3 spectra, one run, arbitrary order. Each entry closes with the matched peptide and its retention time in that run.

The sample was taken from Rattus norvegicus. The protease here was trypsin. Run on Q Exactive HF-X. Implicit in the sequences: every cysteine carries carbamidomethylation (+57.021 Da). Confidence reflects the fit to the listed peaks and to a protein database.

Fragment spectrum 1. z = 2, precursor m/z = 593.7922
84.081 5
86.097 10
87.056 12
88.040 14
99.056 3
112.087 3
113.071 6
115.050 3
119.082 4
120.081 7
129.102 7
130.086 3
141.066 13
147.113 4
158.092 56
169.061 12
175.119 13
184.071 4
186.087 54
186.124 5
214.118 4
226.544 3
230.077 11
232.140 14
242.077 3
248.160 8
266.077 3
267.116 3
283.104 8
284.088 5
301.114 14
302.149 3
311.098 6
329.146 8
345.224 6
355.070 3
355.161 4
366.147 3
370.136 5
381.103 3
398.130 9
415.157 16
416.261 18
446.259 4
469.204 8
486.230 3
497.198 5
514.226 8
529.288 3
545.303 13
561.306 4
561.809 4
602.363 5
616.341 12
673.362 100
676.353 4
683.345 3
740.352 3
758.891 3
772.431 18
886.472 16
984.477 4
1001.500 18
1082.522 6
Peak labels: 86.10 = immonium L/I, 87.06 = a1, 88.04 = immonium D, 112.09 = immonium R-NH3, 158.09 = a2, 169.06 = b2-NH3, 175.12 = y1, 186.09 = b2, 186.12 = internal NV-CO, 214.12 = internal NV, 230.08 = internal DN, 232.14 = y2, 283.10 = b3-H2O, 284.09 = b3-NH3, 301.11 = b3, 329.15 = internal DNV, 345.22 = y3, 398.13 = b4-NH3, 415.16 = b4, 416.26 = y4, 486.23 = a5, 497.20 = b5-NH3, 514.23 = b5, 545.30 = y5, 616.34 = y6, 673.36 = y7, 772.43 = y8, 886.47 = y9, 984.48 = y10-NH3, 1001.50 = y10
Interpretation: NADNVGAEALGR
Confidence in the match: 99%
Eluted at 63.1 min

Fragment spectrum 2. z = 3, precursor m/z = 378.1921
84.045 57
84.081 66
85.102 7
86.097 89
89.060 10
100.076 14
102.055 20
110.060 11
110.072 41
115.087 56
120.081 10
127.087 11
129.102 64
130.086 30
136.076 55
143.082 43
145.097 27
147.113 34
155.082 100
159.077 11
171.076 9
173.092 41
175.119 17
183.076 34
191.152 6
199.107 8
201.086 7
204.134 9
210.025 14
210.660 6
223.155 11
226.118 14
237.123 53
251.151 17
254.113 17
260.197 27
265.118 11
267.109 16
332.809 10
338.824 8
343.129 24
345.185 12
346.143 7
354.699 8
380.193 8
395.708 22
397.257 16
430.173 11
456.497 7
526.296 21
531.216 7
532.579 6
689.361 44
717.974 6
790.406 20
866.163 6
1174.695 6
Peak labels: 84.05 = immonium E-H2O, 84.08 = immonium K-NH3, 86.10 = immonium L/I, 102.06 = a1, 110.07 = immonium H, 115.09 = internal AA-CO, 129.10 = y1-H2O, 130.09 = y1-NH3, 136.08 = immonium Y, 143.08 = internal AA, 147.11 = y1, 173.09 = a2, 183.08 = b2-H2O, 201.09 = b2, 223.16 = internal HI-CO, 237.12 = internal TY-CO, 251.15 = internal HI, 254.11 = b3-H2O, 260.20 = y2, 265.12 = internal TY, 267.11 = internal EH, 345.19 = y5 2+, 380.19 = internal EHI, 395.71 = y6 2+, 397.26 = y3, 430.17 = internal YEH, 526.30 = y4, 531.22 = internal TYEH, 689.36 = y5, 790.41 = y6
Interpretation: EAAATYEHIK
Confidence in the match: 99%
Eluted at 25.8 min

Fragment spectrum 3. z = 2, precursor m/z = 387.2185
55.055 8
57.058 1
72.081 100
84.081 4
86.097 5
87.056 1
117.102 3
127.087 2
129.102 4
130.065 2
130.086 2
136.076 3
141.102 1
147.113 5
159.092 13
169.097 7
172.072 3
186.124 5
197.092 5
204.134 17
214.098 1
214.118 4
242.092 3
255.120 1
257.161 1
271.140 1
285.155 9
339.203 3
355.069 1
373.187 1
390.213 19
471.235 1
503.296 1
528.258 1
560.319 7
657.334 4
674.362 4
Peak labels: 72.08 = immonium V, 84.08 = immonium K-NH3, 86.10 = immonium L/I, 87.06 = immonium N, 129.10 = y1-H2O, 130.09 = y1-NH3, 147.11 = y1, 159.09 = immonium W, 172.07 = internal NG, 186.12 = a2, 197.09 = b2-NH3, 204.13 = y2, 214.12 = b2, 271.14 = b3, 285.16 = internal NGL, 373.19 = y3-NH3, 390.21 = y3, 471.24 = internal NGLW, 503.30 = y4, 560.32 = y5, 657.33 = y6-NH3, 674.36 = y6
Interpretation: VNGLWGK
Confidence in the match: 99%
Eluted at 74.7 min